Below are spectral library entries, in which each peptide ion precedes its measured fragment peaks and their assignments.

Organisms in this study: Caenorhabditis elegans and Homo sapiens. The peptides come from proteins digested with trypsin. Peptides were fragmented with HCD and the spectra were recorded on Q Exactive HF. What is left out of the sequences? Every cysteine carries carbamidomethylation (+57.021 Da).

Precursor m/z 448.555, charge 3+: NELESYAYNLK
101.072 ... 2
102.055 ... 8 = imm. E
104.053 ... 18
110.072 ... 21
112.087 ... 2
119.049 ... 4
120.081 ... 67
128.107 ... 2
129.103 ... 17 = y1-H2O
130.086 ... 11 = y1-NH3
136.076 ... 100 = imm. Y
142.110 ... 2
143.118 ... 6
147.044 ... 2
147.113 ... 19 = y1
156.077 ... 39
157.134 ... 2
158.093 ... 3
159.059 ... 7
159.092 ... 3
169.134 ... 3
173.129 ... 4
175.119 ... 15
178.050 ... 2
181.061 ... 2
183.113 ... 2
185.127 ... 2
185.165 ... 2
187.109 ... 2
187.145 ... 7
191.118 ... 11
197.128 ... 5
199.072 ... 4
199.181 ... 3
200.140 ... 4
201.124 ... 4
207.113 ... 7
209.103 ... 3
215.140 ... 8
216.066 ... 2
216.099 ... 6 = a2
217.137 ... 2
219.112 ... 4
223.108 ... 3
225.124 ... 2
226.082 ... 3 = b2-H2O
227.114 ... 11
231.097 ... 2
233.092 ... 3
233.165 ... 4
235.108 ... 6
239.648 ... 3
243.134 ... 5
244.061 ... 4
244.093 ... 16 = b2
244.165 ... 4
249.160 ... 2
251.103 ... 3
260.197 ... 11 = y2
261.159 ... 3
264.069 ... 3
267.116 ... 4
268.093 ... 3
272.173 ... 4
278.114 ... 10
279.097 ... 16
283.110 ... 2
286.103 ... 6
309.090 ... 11
325.118 ... 3
328.162 ... 7
330.167 ... 3 = int. LES
333.188 ... 2
334.140 ... 3
336.119 ... 16
344.198 ... 3
349.151 ... 9 = int. AYN
357.137 ... 2
357.176 ... 7 = b3
357.216 ... 2 = y3-NH3
360.030 ... 2
361.026 ... 2
362.027 ... 5
362.206 ... 2
366.186 ... 2
374.239 ... 10 = y3
383.217 ... 7
399.189 ... 3
417.202 ... 2
441.244 ... 3
486.211 ... 3
496.300 ... 5
504.204 ... 2
537.304 ... 16 = y4
588.313 ... 3
597.346 ... 16
608.342 ... 13 = y5
710.432 ... 11
749.367 ... 2
823.518 ... 2
Estimated confidence: confident, 99%

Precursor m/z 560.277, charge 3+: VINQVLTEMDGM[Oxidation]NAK
120.081 ... 74
129.066 ... 10
129.102 ... 64 = y1-H2O
130.086 ... 37 = y1-NH3
132.077 ... 24
136.076 ... 51
141.102 ... 15
143.118 ... 40
147.113 ... 67 = y1
157.060 ... 11
157.133 ... 17
158.093 ... 12
159.092 ... 13
167.081 ... 31
169.097 ... 10
171.112 ... 18
173.128 ... 20
175.119 ... 43
183.113 ... 27
184.072 ... 10
185.092 ... 20
185.128 ... 9
185.165 ... 80 = a2
187.108 ... 8
187.144 ... 16
191.117 ... 9
197.128 ... 22
199.180 ... 28
200.139 ... 24 = y2-H2O
201.123 ... 29 = y2-NH3
202.082 ... 26
202.107 ... 18
203.102 ... 20
210.059 ... 16
211.108 ... 20
213.087 ... 11
213.160 ... 46 = b2
215.117 ... 8
215.139 ... 18
216.122 ... 15
217.081 ... 10
218.149 ... 19 = y2
219.113 ... 12
226.082 ... 17
226.119 ... 12
227.174 ... 9
228.134 ... 79
231.096 ... 22
232.141 ... 59
233.095 ... 13
239.113 ... 11
243.081 ... 9
243.109 ... 100
243.136 ... 8
260.196 ... 9
270.145 ... 10
285.156 ... 10
287.165 ... 9
296.196 ... 10
297.156 ... 38
298.140 ... 8
302.713 ... 8
315.165 ... 43 = y3-NH3
325.150 ... 11
326.139 ... 10 = y6^2
327.203 ... 21 = b3
331.167 ... 9
331.669 ... 13
332.191 ... 20 = y3
342.177 ... 47 = int. NQV
344.228 ... 18
347.167 ... 9
356.193 ... 17 = int. INQ
384.185 ... 9
410.240 ... 15
438.236 ... 15 = b4-NH3
441.246 ... 10
455.262 ... 64 = b4
460.251 ... 13
472.253 ... 34 = y5-CH4SO
526.332 ... 14 = a5
536.249 ... 50 = y5
547.286 ... 35
554.330 ... 32 = b5
558.335 ... 19
587.276 ... 48 = y6-CH4SO
616.305 ... 12
651.279 ... 76 = y6
660.371 ... 25
718.316 ... 40 = y7-CH4SO
721.402 ... 33
729.385 ... 14
782.311 ... 31 = y7
816.420 ... 10
847.356 ... 10 = y8-CH4SO
860.481 ... 12
892.488 ... 10
911.362 ... 12 = y8
948.525 ... 24
1012.405 ... 16 = y9
Estimated confidence: confident, 99%